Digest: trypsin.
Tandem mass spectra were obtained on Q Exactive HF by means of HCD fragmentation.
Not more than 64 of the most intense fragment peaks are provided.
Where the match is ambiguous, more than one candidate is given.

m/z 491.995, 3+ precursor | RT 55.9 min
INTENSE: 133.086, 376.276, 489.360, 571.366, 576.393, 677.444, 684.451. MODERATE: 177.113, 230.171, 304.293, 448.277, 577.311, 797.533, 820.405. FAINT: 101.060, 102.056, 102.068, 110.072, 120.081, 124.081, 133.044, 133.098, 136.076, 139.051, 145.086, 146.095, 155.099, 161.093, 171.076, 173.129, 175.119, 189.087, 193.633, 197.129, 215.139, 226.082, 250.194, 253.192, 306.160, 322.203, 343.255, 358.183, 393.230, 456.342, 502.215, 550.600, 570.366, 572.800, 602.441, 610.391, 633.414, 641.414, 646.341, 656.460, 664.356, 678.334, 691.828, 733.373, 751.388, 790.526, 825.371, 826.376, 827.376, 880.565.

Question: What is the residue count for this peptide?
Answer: The peptide has 9 residues.

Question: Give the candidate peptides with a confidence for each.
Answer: [+229.1629]-ILDIITSLK[+229.1629], probability 99%

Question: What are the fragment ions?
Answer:
m/z 376.276: y1
m/z 489.360: y2
m/z 576.393: y3
m/z 677.444: y4
m/z 790.526: y5
m/z 343.255: b1
m/z 456.342: b2
m/z 571.366: b3
m/z 684.451: b4
m/z 797.533: b5
m/z 880.565: b6-H2O
m/z 656.460: a4
m/z 161.093: internal TS-CO
m/z 171.076: internal TS-H2O
m/z 189.087: internal TS
m/z 197.129: internal IT-H2O
m/z 215.139: internal IT
m/z 230.171: cleaved tag

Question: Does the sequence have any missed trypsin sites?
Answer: Missed sites: 0.